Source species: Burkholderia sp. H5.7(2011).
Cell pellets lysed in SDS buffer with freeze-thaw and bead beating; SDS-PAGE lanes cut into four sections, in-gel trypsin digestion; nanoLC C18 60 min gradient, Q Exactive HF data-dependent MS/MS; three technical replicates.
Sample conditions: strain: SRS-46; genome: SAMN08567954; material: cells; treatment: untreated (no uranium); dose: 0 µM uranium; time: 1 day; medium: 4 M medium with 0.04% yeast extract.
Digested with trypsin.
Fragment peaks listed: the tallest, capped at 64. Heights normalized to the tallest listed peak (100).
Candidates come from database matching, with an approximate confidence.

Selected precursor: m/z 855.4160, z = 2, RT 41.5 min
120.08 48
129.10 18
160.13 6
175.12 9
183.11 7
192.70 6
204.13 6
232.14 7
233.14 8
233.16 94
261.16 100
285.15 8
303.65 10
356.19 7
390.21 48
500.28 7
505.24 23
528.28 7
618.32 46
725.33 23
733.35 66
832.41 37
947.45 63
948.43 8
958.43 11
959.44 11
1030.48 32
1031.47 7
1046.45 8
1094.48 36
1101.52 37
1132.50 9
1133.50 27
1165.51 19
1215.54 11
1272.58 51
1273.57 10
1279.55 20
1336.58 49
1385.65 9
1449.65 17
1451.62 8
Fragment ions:
120.08 → imm F
175.12 → y1
232.14 → y2
233.16 → a2
261.16 → b2
285.15 → int. LGN
356.19 → int. LGNA
390.21 → y4
505.24 → y5
528.28 → b5-NH3
618.32 → y6
725.33 → y14++
733.35 → y7
832.41 → y8
947.45 → y9
1030.48 → y10-CH4SO
1094.48 → y10
1101.52 → y11-CH4SO
1165.51 → y11
1272.58 → y13-CH4SO
1279.55 → y12
1336.58 → y13
1449.65 → y14
Suggested sequence: IFLGNAM(+15.99)DVDLDSAGR
How sure: high, 99%
Also possible: n/a
Mods: oxidation on M7 | Chemical formula: C72H116N20O26S | Monoisotopic mass: 1708.8090 Da | Cleavages seen: 13 of 15 | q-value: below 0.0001